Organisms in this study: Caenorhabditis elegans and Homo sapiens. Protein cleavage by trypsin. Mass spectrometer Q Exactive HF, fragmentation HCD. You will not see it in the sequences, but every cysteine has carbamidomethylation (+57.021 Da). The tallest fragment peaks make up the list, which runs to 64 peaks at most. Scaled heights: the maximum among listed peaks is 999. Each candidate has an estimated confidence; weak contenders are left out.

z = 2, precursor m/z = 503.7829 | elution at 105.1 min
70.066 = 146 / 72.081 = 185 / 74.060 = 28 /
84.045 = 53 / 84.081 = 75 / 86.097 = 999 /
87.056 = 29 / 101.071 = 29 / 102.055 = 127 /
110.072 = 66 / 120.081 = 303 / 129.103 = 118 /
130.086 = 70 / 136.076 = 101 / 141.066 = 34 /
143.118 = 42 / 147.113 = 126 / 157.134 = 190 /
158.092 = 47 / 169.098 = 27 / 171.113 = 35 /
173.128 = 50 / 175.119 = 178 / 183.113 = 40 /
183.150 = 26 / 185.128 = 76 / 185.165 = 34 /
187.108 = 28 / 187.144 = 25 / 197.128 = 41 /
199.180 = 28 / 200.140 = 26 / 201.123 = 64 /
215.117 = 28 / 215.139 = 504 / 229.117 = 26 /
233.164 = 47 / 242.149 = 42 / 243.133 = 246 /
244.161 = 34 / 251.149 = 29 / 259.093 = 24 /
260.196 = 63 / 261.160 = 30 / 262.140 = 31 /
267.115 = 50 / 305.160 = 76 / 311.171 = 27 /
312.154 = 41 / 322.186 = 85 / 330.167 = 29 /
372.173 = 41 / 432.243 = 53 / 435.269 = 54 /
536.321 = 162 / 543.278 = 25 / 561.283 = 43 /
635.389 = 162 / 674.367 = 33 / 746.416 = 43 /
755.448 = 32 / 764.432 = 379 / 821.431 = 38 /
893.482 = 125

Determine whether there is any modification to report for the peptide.
Negative.

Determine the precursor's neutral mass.
By the relation M = (m/z − 1.00728) × 2, M is 1005.551 Da.

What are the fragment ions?
y1 +R (175.119), y2 +F (322.186), y3 +L (435.269), y4 +T (536.321), y5 +V (635.389), y6 +E (764.432), y7 +E (893.482), b2 +LE (243.133), b3 +E (372.173), y1-NH3 (158.092), y2-NH3 (305.160), y6-H2O (746.416), a2 (215.139), int VT-CO (173.128), int VT-H2O (183.113), int VT (201.123), int EV (229.117), int LF-CO (233.164), int EE (259.093), int LF (261.160), int EVT-H2O (312.154), int EVT (330.167), imm(V) (72.081), imm(T) (74.060), imm(E-H2O) (84.045), imm(L/I) (86.097), imm(E) (102.055), imm(F) (120.081)

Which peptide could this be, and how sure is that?
LEEVTLFR (0.99)

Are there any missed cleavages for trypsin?
None were missed.

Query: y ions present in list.
y1, y2, y3, y4, y5, y6 and y7.

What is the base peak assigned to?
m/z 86.097 is identified as imm(L/I), representing the immonium ion of leucine or isoleucine.

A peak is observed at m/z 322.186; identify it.
At m/z 322.186 the ion is y2, which denotes the last 2 residues (FR), charge 1+.